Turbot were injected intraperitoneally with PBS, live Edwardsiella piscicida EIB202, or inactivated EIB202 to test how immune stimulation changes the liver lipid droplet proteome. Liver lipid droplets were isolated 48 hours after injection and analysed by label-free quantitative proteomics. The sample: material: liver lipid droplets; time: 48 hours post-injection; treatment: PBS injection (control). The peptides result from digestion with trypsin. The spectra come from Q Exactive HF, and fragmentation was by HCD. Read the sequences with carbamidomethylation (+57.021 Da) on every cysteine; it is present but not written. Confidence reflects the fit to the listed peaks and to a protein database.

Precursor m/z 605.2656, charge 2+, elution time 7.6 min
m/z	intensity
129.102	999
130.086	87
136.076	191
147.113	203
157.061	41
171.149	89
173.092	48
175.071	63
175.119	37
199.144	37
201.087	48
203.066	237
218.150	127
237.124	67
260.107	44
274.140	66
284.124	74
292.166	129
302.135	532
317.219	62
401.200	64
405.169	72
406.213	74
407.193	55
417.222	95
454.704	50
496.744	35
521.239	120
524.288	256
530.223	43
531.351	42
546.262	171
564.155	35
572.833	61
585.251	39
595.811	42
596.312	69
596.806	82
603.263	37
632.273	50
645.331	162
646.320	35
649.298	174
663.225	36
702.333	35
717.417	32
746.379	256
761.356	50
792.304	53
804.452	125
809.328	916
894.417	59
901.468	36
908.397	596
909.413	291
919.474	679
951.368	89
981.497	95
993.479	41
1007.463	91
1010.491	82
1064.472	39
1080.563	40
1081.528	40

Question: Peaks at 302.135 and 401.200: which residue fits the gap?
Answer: The match is valine (V): gap 99.065, residue mass 99.068.

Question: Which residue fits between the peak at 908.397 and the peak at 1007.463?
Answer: Gap of 99.066 observed, consistent with residue mass 99.068 for valine (V).

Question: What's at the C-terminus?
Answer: K, lysine.

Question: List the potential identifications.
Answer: {"SDVVCQDCVK": 0.99}

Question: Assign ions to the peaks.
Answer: 129.102 y1-H2O | 130.086 y1-NH3 | 147.113 y1 | 171.149 int(VV-CO) | 175.071 a2 | 199.144 int(VV) | 203.066 b2 | 260.107 int(VC) | 274.140 a3 | 284.124 b3-H2O | 302.135 b3 | 401.200 b4 | 405.169 y6++ | 406.213 y3 | 454.704 y7++ | 521.239 y4 | 564.155 int(CQDC) | 632.273 y5-NH3 | 649.298 y5 | 792.304 y6-NH3 | 809.328 y6 | 908.397 y7 | 1007.463 y8

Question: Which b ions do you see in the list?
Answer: b2, b3 and b4.